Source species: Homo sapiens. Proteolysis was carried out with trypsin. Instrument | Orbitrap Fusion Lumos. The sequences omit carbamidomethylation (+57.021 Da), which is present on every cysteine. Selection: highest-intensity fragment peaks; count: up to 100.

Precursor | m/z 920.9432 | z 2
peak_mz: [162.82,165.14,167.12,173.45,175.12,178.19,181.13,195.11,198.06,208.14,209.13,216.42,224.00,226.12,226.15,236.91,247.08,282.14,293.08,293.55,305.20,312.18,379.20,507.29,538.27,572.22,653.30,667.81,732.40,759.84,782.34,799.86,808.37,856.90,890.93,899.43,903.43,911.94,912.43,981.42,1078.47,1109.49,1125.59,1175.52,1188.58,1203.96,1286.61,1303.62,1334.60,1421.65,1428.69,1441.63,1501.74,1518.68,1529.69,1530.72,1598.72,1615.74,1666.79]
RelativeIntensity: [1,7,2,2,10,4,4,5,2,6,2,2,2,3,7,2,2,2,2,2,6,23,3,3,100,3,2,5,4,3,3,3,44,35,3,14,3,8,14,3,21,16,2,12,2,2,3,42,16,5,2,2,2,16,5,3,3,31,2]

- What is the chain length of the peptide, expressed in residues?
  It has 16 residues.

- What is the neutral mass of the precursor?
  Computed: 1839.872 Da. Method: (m/z − 1.00728) × 2.

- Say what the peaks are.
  [(167.12, "internal-PP-CO"), (175.12, "y1"), (195.11, "internal-PP"), (208.14, "b2-H2O"), (209.13, "b2-NH3"), (226.12, "internal-PQ"), (226.15, "b2"), (282.14, "internal-PPS"), (305.20, "b3-H2O"), (312.18, "y2"), (379.20, "internal-PPPS"), (507.29, "b5"), (538.27, "y4"), (572.22, "internal-PTEED"), (653.30, "y5"), (667.81, "y11 2+"), (732.40, "b7"), (759.84, "y13 2+"), (782.34, "y6"), (799.86, "y14-NH3 2+"), (808.37, "y14 2+"), (856.90, "y15 2+"), (911.94, "prec-H2O 2+"), (912.43, "prec-NH3 2+"), (1109.49, "y9"), (1188.58, "b11"), (1303.62, "b12"), (1334.60, "y11"), (1421.65, "y12"), (1518.68, "y13"), (1598.72, "y14-NH3"), (1615.74, "y14"), (1666.79, "b15")]

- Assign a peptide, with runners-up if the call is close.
  KPPPSPQPTEEDPEHR - almost certain

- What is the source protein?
  Protein OS-9 (OS9, Q13438), residues 525 to 540.

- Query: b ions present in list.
  b2, b5, b7, b11, b12 and b15.